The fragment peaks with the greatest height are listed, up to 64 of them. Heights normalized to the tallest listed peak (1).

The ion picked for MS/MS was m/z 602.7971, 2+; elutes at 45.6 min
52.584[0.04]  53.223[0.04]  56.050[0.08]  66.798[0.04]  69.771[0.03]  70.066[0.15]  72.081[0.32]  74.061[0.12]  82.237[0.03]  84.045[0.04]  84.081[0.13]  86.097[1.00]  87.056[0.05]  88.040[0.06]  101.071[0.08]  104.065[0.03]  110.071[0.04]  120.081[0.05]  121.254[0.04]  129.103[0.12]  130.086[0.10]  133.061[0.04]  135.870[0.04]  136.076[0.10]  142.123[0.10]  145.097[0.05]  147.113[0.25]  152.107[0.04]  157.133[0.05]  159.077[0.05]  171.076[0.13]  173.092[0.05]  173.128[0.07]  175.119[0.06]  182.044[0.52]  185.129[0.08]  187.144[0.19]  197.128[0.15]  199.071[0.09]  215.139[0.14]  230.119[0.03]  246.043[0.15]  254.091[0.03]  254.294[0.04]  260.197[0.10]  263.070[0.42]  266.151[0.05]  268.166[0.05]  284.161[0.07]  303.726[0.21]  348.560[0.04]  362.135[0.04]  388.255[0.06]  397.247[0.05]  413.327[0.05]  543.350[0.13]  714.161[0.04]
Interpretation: DM(+15.99)VDNAPSVIK
Reliability: 99%
Also possible: none found
PTMs: oxidation on M2
Intensity explained: 49%
Protein: Large ribosomal subunit protein bL12 (rplL, A0A3F3H2B6)
Residues: 87-97
Organism: Fructobacillus tropaeoli
Neutral mass: 1203.580 Da
Residues the ladder does not order: D1-M2, D4-A6, P7-V9
Peak annotations:
147.11	y1
260.20	y2
543.35	y5
263.07	b2
362.14	b3
129.10	y1-H2O
130.09	y1-NH3
199.07	b2-CH4SO
88.04	a1
266.15	internal PSV-H2O
284.16	internal PSV
397.25	internal PSVI
70.07	immonium P
72.08	immonium V
84.08	immonium K-NH3
86.10	immonium L/I
87.06	immonium N

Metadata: Species sampled: Fructobacillus tropaeoli. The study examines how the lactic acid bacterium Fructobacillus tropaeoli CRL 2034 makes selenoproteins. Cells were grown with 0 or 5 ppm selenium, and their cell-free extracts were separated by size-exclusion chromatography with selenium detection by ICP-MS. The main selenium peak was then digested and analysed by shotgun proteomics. Sample details: strain: CRL 2034; material: cell-free extract; medium: MRSf; time: 24 h growth; extract: size-exclusion chromatography selenium peak fraction, trypsin digest. Proteins were cut into peptides with trypsin. Instrument: Q Exactive HF, HCD.